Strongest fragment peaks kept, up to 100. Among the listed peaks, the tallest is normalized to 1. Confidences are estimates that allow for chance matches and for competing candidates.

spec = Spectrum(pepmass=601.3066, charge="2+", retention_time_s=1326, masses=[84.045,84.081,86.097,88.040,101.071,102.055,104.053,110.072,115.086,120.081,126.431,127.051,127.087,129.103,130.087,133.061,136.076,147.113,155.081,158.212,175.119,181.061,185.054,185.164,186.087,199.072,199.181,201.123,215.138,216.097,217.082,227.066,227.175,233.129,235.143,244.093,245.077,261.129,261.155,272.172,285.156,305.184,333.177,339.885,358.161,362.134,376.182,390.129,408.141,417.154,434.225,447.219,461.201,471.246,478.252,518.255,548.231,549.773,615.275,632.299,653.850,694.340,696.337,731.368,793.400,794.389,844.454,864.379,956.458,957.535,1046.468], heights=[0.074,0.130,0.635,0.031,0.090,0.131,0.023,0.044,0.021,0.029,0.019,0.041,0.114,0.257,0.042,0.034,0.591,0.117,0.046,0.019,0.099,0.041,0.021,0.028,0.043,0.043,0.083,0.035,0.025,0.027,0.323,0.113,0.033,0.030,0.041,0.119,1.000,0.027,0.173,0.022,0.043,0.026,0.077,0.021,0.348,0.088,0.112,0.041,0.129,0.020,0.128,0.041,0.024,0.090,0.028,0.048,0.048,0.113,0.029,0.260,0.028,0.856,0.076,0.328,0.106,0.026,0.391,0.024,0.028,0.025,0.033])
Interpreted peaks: 147.113 y1+ +K | 261.155 y2+ +N | 376.182 y3+ +D | 447.219 y4+ +A | 518.255 y5+ +A | 632.299 y6+ +N | 731.368 y7+ +V | 844.454 y8+ +L | 957.535 y9+ +I | 245.077 b2+ +DE | 358.161 b3+ +I | 471.246 b4+ +L | 129.103 y1-H2O+ | 130.087 y1-NH3+ | 615.275 y6-NH3+ | 227.066 b2-H2O+ | 88.040 a1+ | 217.082 a2+ | 186.087 int. NA | 199.181 int. IL-CO | 227.175 int. IL | 285.156 int. VNA | 84.045 immonium E-H2O | 84.081 immonium K-NH3 | 86.097 immonium L/I | 102.055 immonium E
Top candidate: DEILVNAADNK
ID confidence: 99%
Error: +0.0 ppm
Explained intensity: 58%
Bonds covered: 9 of 10
Order taken from the database: D1-E2

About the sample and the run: This sample is of Homo sapiens origin. Experimental condition: run type: fraction series; strain: Hep3B; material: cells; health: hepatocellular carcinoma; method: Q Exactive, data-dependent LC-MS/MS; fraction: fraction 15. Fragmentation method: HCD.